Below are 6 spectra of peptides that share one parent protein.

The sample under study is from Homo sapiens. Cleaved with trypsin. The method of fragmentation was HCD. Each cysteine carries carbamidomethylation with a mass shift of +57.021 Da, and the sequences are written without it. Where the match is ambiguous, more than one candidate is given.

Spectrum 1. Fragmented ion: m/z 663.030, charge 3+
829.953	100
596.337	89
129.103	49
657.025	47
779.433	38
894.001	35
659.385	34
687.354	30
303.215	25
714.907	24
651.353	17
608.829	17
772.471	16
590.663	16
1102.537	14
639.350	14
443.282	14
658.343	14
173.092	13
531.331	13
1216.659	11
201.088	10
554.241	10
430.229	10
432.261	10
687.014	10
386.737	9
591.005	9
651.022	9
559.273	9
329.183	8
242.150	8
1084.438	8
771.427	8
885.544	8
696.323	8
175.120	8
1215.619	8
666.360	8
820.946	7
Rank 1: AEKTEVLSEDLLQVEKR, probability 0.99
Peak assignments:
829.953	100 (y14^2)
596.337	89 (y15^3)
129.103	49 (none)
657.025	47 (precursor-H2O^3)
779.433	38 (y13^2)
894.001	35 (y15^2)
659.385	34 (y5)
687.354	30 (none)
303.215	25 (y2)
714.907	24 (y12^2)
651.353	17 (none)
608.829	17 (y10^2)
772.471	16 (y6)
590.663	16 (none)
1102.537	14 (b10)
639.350	14 (y16^3)
443.282	14 (y7^2)
658.343	14 (b6)
173.092	13 (a2)
531.331	13 (y4)
1216.659	11 (y10)
201.088	10 (b2)
554.241	10 (none)
430.229	10 (b4)
432.261	10 (y3)
687.014	10 (none)
386.737	9 (y6^2)
591.005	9 (none)
651.022	9 (none)
559.273	9 (b5)
329.183	8 (b3)
242.150	8 (internal-LQ)
1084.438	8 (none)
771.427	8 (b7)
885.544	8 (none)
696.323	8 (none)
175.120	8 (y1)
1215.619	8 (b11)
666.360	8 (none)
820.946	7 (y14-H2O^2)

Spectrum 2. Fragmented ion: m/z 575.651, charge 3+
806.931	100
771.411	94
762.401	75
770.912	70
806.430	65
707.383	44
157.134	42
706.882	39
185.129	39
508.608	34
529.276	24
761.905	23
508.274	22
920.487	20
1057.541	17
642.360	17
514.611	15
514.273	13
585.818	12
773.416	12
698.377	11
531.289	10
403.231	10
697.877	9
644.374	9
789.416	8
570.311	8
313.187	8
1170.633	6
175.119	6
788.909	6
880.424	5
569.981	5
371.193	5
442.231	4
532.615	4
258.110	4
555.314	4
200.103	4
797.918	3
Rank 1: LAQELIHFELQVER, probability 0.99
Peak assignments:
806.931	100 (y13^2 M+1)
771.411	94 (y12^2 M+1)
762.401	75 (y12-NH3^2)
770.912	70 (y12^2)
806.430	65 (y13^2)
707.383	44 (y11^2 M+1)
157.134	42 (a2)
706.882	39 (y11^2)
185.129	39 (b2)
508.608	34 (none)
529.276	24 (y8^2)
761.905	23 (y12-H2O^2)
508.274	22 (none)
920.487	20 (y7)
1057.541	17 (y8)
642.360	17 (y10^2)
514.611	15 (y12^3 M+1)
514.273	13 (y12^3)
585.818	12 (y9^2)
773.416	12 (y6)
698.377	11 (y11-H2O^2 M+1)
531.289	10 (y4)
403.231	10 (y3)
697.877	9 (y11-H2O^2)
644.374	9 (y5)
789.416	8 (none)
570.311	8 (none)
313.187	8 (b3)
1170.633	6 (y9)
175.119	6 (y1)
788.909	6 (none)
880.424	5 (none)
569.981	5 (none)
371.193	5 (internal-QEL)
442.231	4 (b4)
532.615	4 (none)
258.110	4 (internal-QE)
555.314	4 (b5)
200.103	4 (internal-AQ)
797.918	3 (y13-NH3^2)

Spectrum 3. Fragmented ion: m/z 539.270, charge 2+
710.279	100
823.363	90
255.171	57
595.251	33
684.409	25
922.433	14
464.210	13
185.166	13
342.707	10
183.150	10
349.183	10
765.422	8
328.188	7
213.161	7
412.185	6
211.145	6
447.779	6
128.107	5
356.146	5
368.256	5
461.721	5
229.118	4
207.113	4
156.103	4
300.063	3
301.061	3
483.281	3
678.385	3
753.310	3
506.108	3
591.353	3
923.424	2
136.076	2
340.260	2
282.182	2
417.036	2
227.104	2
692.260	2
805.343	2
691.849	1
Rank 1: [Acetyl]-LVLDMDSSR, probability 0.90
Peak assignments:
710.279	100 (y6)
823.363	90 (y7)
255.171	57 (b2)
595.251	33 (y5)
684.409	25 (none)
922.433	14 (y8)
464.210	13 (y4)
185.166	13 (internal-VL-CO)
342.707	10 (none)
183.150	10 (none)
349.183	10 (y3)
765.422	8 (none)
328.188	7 (internal-VLD)
213.161	7 (internal-VL)
412.185	6 (y7^2)
211.145	6 (none)
447.779	6 (none)
128.107	5 (a1)
356.146	5 (none)
368.256	5 (b3)
461.721	5 (y8^2)
229.118	4 (internal-LD)
207.113	4 (none)
156.103	4 (b1)
300.063	3 (none)
301.061	3 (none)
483.281	3 (b4)
678.385	3 (none)
753.310	3 (none)
506.108	3 (none)
591.353	3 (none)
923.424	2 (none)
136.076	2 (none)
340.260	2 (a3)
282.182	2 (none)
417.036	2 (none)
227.104	2 (none)
692.260	2 (none)
805.343	2 (none)
691.849	1 (none)

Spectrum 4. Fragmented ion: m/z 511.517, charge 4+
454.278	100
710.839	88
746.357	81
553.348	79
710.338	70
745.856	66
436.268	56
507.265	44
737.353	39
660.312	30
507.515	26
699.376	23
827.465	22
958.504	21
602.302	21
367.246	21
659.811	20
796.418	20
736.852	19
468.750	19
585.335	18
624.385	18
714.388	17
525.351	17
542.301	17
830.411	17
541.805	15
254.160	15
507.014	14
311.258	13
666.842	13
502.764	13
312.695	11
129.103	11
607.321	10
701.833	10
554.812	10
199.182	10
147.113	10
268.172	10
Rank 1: RPLSVATDNMMLEFYKK, probability 0.99
Peak assignments:
454.278	100 (b4)
710.839	88 (y11^2 M+1)
746.357	81 (y12^2 M+1)
553.348	79 (b5)
710.338	70 (y11^2)
745.856	66 (y12^2)
436.268	56 (b4-H2O)
507.265	44 (precursor-NH3^4)
737.353	39 (y12-NH3^2)
660.312	30 (y10^2 M+1)
507.515	26 (precursor-NH3^4 M+1)
699.376	23 (none)
827.465	22 (y6)
958.504	21 (y7)
602.302	21 (y9^2)
367.246	21 (b3)
659.811	20 (y10^2)
796.418	20 (none)
736.852	19 (y12-H2O^2)
468.750	19 (b9-H2O^2)
585.335	18 (y4)
624.385	18 (b6)
714.388	17 (y5)
525.351	17 (a5)
542.301	17 (none)
830.411	17 (none)
541.805	15 (none)
254.160	15 (b2)
507.014	14 (precursor-H2O^4)
311.258	13 (none)
666.842	13 (none)
502.764	13 (none)
312.695	11 (b6^2)
129.103	11 (y1-H2O)
607.321	10 (none)
701.833	10 (y11-NH3^2)
554.812	10 (none)
199.182	10 (none)
147.113	10 (y1)
268.172	10 (b5-H2O^2)

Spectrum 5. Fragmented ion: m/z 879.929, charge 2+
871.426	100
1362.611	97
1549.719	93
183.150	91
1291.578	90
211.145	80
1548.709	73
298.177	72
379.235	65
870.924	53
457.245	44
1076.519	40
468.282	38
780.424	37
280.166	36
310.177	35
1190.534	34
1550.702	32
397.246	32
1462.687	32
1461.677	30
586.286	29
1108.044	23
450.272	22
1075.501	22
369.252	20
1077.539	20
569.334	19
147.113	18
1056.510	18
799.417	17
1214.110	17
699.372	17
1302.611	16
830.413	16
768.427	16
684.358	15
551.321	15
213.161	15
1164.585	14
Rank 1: PLSVATDNMMLEFYK, probability 0.99
Peak assignments:
871.426	100 (precursor-H2O^2 M+1)
1362.611	97 (y11)
1549.719	93 (y13 M+1)
183.150	91 (a2)
1291.578	90 (y10)
211.145	80 (b2)
1548.709	73 (y13)
298.177	72 (b3)
379.235	65 (b4-H2O)
870.924	53 (precursor-H2O^2)
457.245	44 (y3)
1076.519	40 (none)
468.282	38 (b5)
780.424	37 (none)
280.166	36 (b3-H2O)
310.177	35 (y2)
1190.534	34 (y9)
1550.702	32 (none)
397.246	32 (b4)
1462.687	32 (y12 M+1)
1461.677	30 (y12)
586.286	29 (y4)
1108.044	23 (none)
450.272	22 (b5-H2O)
1075.501	22 (y8)
369.252	20 (a4)
1077.539	20 (none)
569.334	19 (b6)
147.113	18 (y1)
1056.510	18 (none)
799.417	17 (none)
1214.110	17 (none)
699.372	17 (y5)
1302.611	16 (b12)
830.413	16 (y6)
768.427	16 (none)
684.358	15 (b7)
551.321	15 (b6-H2O)
213.161	15 (none)
1164.585	14 (none)

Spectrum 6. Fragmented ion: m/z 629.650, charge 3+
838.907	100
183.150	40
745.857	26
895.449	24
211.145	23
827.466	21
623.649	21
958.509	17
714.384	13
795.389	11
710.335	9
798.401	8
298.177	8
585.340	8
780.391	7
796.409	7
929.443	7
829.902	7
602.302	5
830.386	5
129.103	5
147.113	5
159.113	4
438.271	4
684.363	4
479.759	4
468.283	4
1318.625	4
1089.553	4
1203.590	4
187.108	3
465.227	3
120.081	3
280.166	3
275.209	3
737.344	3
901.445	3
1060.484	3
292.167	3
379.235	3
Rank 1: PLSVATDNMMLEFYKK, probability 0.99
Peak assignments:
838.907	100 (y14^2)
183.150	40 (a2)
745.857	26 (y12^2)
895.449	24 (y15^2)
211.145	23 (b2)
827.466	21 (y6)
623.649	21 (precursor-H2O^3)
958.509	17 (y7)
714.384	13 (y5)
795.389	11 (y13^2)
710.335	9 (y11^2)
798.401	8 (b8)
298.177	8 (b3)
585.340	8 (y4)
780.391	7 (b8-H2O)
796.409	7 (none)
929.443	7 (b9)
829.902	7 (y14-H2O^2)
602.302	5 (y9^2)
830.386	5 (y14-NH3^2)
129.103	5 (y1-H2O)
147.113	5 (y1)
159.113	4 (internal-SV-CO)
438.271	4 (y3)
684.363	4 (b7)
479.759	4 (y7^2)
468.283	4 (b5)
1318.625	4 (y10)
1089.553	4 (y8)
1203.590	4 (y9)
187.108	3 (internal-SV)
465.227	3 (none)
120.081	3 (immonium F)
280.166	3 (b3-H2O)
275.209	3 (y2)
737.344	3 (y12-NH3^2)
901.445	3 (a9)
1060.484	3 (b10)
292.167	3 (internal-YK)
379.235	3 (b4-H2O)

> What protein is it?
Rho GTPase-activating protein 44 (ARHGAP44, Q17R89).

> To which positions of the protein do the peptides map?
AEKTEVLSEDLLQVEKR (19-35), LAQELIHFELQVER (105-118), LVLDMDSSR (145-153), RPLSVATDNMMLEFYKK (490-506), PLSVATDNMMLEFYK (491-505), PLSVATDNMMLEFYKK (491-506).

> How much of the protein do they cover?
Coverage = 57/818 residues = 7%.